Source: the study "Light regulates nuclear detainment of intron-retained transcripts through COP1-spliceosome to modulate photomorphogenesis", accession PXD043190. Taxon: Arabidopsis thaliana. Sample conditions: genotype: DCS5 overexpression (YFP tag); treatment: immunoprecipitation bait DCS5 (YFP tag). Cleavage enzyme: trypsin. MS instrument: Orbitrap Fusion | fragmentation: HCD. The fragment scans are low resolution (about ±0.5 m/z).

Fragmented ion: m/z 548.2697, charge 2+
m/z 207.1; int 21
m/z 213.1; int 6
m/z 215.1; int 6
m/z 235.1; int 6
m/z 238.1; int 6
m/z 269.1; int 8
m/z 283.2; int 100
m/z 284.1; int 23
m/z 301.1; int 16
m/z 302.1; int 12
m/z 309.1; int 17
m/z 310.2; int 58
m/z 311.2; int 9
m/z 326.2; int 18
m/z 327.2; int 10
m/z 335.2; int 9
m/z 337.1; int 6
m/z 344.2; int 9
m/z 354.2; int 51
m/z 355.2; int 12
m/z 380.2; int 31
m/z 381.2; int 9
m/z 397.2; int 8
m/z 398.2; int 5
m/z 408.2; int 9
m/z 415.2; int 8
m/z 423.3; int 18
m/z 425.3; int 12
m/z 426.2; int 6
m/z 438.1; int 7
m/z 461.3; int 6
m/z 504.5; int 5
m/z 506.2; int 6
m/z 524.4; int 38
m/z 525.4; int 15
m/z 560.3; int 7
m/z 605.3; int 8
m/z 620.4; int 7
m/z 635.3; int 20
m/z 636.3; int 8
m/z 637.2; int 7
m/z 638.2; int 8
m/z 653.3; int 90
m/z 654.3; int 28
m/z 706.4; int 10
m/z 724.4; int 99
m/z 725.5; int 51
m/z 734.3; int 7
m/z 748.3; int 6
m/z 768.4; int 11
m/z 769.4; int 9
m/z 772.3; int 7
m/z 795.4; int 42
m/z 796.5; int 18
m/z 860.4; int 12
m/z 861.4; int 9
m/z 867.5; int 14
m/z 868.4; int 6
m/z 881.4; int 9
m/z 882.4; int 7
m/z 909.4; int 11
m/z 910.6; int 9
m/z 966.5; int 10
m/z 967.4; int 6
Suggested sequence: EGNAAETLYK
Probability: 99%
Next best: none close
Chemical formula: C47H74N12O18 | Theoretical neutral mass: 1094.5244 Da | Precursor error: +0.4 ppm | Intensity explained: 65% | Backbone bonds with an ion: 8 of 9 | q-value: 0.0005
Marked peaks: 283.2 -> b3-H2O+, 301.1 -> b3+, 310.2 -> y2+, 344.2 -> a4+, 354.2 -> b4-H2O+, 415.2 -> a5+, 423.3 -> y3+, 425.3 -> b5-H2O+, 506.2 -> y4-H2O+, 524.4 -> y4+, 525.4 -> y4+ iso1, 635.3 -> y5-H2O+, 653.3 -> y5+, 654.3 -> y5+ iso1, 706.4 -> y6-H2O+, 724.4 -> y6+, 725.5 -> y6+ iso1, 768.4 -> b8-H2O+, 795.4 -> y7+, 796.5 -> y7+ iso1, 909.4 -> y8+, 966.5 -> y9+, 967.4 -> y9+ iso1